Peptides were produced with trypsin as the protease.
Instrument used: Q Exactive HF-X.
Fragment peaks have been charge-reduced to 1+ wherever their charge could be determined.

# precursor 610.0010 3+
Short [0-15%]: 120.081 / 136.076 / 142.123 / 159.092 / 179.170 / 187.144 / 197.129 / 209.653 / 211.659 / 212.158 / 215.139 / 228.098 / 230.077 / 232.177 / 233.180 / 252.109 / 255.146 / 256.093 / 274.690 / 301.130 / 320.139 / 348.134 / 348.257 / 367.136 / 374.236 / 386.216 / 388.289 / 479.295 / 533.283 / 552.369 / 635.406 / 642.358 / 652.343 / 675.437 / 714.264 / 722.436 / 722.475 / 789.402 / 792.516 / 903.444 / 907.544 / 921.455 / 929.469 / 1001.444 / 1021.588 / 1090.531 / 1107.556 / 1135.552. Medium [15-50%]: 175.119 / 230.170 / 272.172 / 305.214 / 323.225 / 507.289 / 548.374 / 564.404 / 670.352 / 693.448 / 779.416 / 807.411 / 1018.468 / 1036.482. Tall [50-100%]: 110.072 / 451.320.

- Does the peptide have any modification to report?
  The answer is yes: a TMTpro tag on the N-terminus, oxidation on W1 and a TMTpro tag on K9.

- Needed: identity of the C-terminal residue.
  Lysine (K).

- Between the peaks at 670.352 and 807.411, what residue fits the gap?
  It works out to 137.059, which fits histidine (H) (residue mass 137.059).

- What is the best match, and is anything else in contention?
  {"[+304.2071]-W[+15.9949]YHNDVELK[+304.2071]": "90%"}

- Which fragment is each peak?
  451.320 y1, 564.404 y2, 693.448 y3, 792.516 y4, 907.544 y5, 1021.588 y6, 507.289 b1, 670.352 b2, 807.411 b3, 921.455 b4, 1036.482 b5, 1135.552 b6, 675.437 y3-H2O, 652.343 b2-H2O, 789.402 b3-H2O, 903.444 b4-H2O, 1018.468 b5-H2O, 479.295 a1, 642.358 a2, 779.416 a3, 1107.556 a6, 230.077 ND internal, 252.109 HN internal, 301.130 YH internal, 367.136 HND internal, 110.072 immonium H, 136.076 immonium Y, 159.092 immonium W, 305.214 cleaved tag